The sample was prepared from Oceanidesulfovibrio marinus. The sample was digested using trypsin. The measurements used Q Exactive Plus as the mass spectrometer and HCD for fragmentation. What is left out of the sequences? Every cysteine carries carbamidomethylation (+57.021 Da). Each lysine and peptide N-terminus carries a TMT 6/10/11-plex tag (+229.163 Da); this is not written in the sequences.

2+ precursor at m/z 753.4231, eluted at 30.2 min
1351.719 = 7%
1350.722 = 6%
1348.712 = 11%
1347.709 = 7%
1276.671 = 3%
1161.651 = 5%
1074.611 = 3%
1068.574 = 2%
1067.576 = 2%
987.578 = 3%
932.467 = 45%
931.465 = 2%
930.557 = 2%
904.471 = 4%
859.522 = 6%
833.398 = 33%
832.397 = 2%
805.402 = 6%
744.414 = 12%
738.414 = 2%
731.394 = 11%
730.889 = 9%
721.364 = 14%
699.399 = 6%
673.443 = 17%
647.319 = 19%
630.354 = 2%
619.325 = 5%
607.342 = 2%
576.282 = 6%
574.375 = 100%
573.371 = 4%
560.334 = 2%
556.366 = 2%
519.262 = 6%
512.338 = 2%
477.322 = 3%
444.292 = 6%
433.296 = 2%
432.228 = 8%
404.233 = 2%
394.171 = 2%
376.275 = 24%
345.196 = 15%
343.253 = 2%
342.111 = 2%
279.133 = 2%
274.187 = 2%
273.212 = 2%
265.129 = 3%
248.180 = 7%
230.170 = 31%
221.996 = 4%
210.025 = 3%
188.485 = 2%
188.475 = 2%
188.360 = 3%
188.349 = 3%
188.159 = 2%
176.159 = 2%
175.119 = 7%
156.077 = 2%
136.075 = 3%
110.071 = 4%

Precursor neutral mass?
Multiplying (m/z − 1.00728) by 2 gives a neutral mass of 1504.832 Da.

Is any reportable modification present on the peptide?
No, there is none to report.

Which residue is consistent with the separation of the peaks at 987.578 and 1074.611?
The interval measures 87.033 and matches serine (S), residue mass 87.032.

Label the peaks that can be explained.
ion	m/z
tag ion	230.170
b1	345.196
y1	376.275
a2	404.233
b2	432.228
y2	477.322
b3	519.262
y3-H2O	556.366
y3	574.375
b4	576.282
a5	619.325
b5	647.319
y4	673.443
parent-H2O 2+	744.414
a6	805.402
b6	833.398
y5	859.522
a7	904.471
y6	930.557
b7	932.467
y7	987.578
y8	1074.611
y9	1161.651

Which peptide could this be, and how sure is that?
DSSGAWVPTK
Conf.: 0.99

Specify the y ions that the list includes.
y1, y2, y3, y4, y5, y6, y7, y8 and y9.